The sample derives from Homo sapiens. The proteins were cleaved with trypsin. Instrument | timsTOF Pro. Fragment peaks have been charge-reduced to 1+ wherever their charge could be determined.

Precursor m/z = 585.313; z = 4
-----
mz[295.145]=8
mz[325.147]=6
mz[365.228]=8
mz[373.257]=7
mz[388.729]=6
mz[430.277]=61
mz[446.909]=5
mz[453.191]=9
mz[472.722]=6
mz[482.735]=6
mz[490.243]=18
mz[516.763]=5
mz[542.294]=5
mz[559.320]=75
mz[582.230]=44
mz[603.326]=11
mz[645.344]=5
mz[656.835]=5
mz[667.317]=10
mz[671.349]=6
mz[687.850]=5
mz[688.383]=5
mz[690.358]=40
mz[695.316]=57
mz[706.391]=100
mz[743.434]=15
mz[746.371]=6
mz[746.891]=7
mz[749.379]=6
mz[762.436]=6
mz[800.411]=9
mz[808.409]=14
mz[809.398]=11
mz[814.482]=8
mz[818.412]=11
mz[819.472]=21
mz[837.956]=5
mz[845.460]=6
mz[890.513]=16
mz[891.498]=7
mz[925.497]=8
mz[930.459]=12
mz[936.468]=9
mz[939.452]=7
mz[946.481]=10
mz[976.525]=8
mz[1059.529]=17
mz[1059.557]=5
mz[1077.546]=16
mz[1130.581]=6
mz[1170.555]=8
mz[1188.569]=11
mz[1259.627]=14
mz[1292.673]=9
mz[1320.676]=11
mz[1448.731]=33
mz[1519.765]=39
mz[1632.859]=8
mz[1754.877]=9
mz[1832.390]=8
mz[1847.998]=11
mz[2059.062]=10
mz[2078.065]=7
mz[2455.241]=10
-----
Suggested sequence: FIETSAALHHNVQALFEGVVR
Posterior probability: 99%
Elemental formula: C106H164N30O30; Explained intensity: 46%; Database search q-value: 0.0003; Organism: Homo sapiens; Precursor neutral mass: 2337.223 Da
Peak identities:
- 373.257: y3
- 430.277: y4
- 542.294: y5-NH3
- 559.320: y5
- 688.383: y6-H2O
- 706.391: y6
- 808.409: b15-NH3²⁺
- 819.472: y7
- 845.460: y15²⁺
- 890.513: y8
- 946.481: b17-NH3²⁺
- 1292.673: a12
- 1320.676: b12
- 1448.731: b13
- 1519.765: b14
- 1632.859: b15
- 1847.998: y17
- 2078.065: y19